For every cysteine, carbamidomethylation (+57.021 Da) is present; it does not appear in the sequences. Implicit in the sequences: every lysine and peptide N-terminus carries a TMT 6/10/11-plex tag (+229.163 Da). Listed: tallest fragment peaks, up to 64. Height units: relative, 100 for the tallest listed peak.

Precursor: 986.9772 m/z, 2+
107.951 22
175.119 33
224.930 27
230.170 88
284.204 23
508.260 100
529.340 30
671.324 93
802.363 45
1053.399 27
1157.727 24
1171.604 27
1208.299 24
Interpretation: YDYMPMNANDLQLR (confidence 90%)
Modified residues: only the fixed ones; Molecular formula: C83[13C]4H134N21[15N]O26S2; Calculated mass: 1971.9386 Da; Error: +0.7 ppm; Explained intensity: 69%; Order not shown by the fragments: Y1-D2, P5-D10, L11-L13
Peak annotations: 175.119: y1; 529.340: y4; 508.260: b2; 671.324: b3; 802.363: b4; 230.170: whole tag

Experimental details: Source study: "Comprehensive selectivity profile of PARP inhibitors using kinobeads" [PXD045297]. The sample is from Homo sapiens. Conditions of this sample: material: lysate mix of HEK293, K-562, HepG2 cells and placenta; method: kinobeads pull-down, TMT labelled. The sample was digested using trypsin.